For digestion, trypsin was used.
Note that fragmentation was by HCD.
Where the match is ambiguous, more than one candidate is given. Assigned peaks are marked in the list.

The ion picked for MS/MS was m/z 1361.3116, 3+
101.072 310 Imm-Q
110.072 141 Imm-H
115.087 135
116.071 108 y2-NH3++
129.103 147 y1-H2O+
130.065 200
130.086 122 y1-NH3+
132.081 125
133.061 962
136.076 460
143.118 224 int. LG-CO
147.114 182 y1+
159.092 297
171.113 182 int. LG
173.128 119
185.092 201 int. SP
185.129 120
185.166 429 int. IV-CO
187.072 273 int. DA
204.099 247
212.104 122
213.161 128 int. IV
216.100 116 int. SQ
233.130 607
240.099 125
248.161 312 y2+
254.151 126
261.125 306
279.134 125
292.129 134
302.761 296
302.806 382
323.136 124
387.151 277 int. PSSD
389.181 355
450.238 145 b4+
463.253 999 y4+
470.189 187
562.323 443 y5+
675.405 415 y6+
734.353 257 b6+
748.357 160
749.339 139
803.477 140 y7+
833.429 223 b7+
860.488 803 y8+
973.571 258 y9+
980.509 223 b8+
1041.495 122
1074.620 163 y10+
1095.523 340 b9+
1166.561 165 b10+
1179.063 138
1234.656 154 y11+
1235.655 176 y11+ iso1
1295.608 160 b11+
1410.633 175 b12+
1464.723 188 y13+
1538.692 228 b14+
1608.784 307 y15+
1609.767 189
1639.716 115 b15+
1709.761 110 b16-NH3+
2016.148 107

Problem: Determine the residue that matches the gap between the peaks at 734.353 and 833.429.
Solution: A difference of 99.076 is observed; it matches valine (V), residue mass 99.068.

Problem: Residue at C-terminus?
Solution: Residue: lysine (K).

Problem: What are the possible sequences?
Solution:
1. [-17.0265]-QPLQFHVFDAEDGATSPSSDTFLGSTEC[+57.0215]TLGQIVSQTK (firm)

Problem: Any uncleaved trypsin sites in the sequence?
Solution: The peptide contains none.

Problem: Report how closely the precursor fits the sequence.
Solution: Theoretical m/z 1361.3039; mass error +5.7 ppm.

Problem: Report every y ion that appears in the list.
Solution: y1, y2, y4, y5, y6, y7, y8, y9, y10, y11, y13 and y15.

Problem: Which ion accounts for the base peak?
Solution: The ion y4+ accounts for m/z 463.253: the last 4 residues (SQTK), charge 1+.